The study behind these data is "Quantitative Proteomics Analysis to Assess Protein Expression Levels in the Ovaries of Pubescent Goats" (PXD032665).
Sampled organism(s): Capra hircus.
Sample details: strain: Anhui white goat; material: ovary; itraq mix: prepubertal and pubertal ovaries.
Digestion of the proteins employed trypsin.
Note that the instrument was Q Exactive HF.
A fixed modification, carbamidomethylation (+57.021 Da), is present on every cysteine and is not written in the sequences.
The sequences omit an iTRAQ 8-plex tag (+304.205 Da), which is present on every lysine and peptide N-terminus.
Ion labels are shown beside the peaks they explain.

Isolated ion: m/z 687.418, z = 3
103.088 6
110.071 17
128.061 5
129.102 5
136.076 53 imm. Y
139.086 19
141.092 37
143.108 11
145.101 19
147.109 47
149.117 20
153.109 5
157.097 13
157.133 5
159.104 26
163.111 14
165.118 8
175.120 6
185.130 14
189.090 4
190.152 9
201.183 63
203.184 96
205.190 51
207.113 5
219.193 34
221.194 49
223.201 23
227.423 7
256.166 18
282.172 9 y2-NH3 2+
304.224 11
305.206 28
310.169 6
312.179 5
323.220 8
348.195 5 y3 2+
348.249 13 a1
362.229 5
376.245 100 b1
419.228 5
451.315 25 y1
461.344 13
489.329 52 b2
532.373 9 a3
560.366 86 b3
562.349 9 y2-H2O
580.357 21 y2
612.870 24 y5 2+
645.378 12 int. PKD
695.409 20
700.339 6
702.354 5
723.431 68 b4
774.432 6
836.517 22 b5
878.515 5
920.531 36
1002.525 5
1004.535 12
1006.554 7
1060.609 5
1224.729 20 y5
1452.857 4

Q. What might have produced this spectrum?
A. ALAYIPKDEK
Certainty: 99%